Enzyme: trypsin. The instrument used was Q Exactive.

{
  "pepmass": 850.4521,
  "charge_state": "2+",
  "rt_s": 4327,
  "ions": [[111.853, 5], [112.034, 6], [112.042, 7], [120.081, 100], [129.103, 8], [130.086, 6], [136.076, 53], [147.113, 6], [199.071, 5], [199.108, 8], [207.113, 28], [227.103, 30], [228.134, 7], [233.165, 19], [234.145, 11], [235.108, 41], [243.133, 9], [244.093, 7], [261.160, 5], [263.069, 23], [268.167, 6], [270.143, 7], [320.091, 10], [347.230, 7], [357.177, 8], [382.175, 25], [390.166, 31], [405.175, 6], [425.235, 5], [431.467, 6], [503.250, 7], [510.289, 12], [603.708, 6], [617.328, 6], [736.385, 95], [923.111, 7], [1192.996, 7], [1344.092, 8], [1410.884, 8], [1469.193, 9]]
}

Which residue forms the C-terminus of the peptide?
The residue is lysine (K).

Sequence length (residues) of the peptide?
Length: 14 residues.

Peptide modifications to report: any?
No modification to report.

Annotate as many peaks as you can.
y1 +K = 147.113, y2 +S = 234.145, y3 +L = 347.230, y4 +Y = 510.289, y6 +PE = 736.385, y7^2+ +L = 425.235, b2 +YA = 235.108, b3 +F = 382.175, y1-H2O = 129.103, y1-NH3 = 130.086, a2 = 207.113, internal PE-CO = 199.108, internal PE = 227.103, internal NL = 228.134, internal FL-CO = 233.165, internal LE = 243.133, internal EN = 244.093, internal FL = 261.160, internal LEN = 357.177, internal PEY = 390.166, internal LPEY = 503.250, imm(F) = 120.081, imm(Y) = 136.076

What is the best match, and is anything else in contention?
YAFLENLLPEYLSK, confident, 99%

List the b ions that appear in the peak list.
b2 and b3.

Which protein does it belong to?
ATPase AAA (TPE_0560, S6A2Y1, Treponema pedis), residues 373 to 386; it is shared, with other genes numbering 1.

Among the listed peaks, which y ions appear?
y1, y2, y3, y4, y6 and y7.

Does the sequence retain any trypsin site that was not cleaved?
None were missed.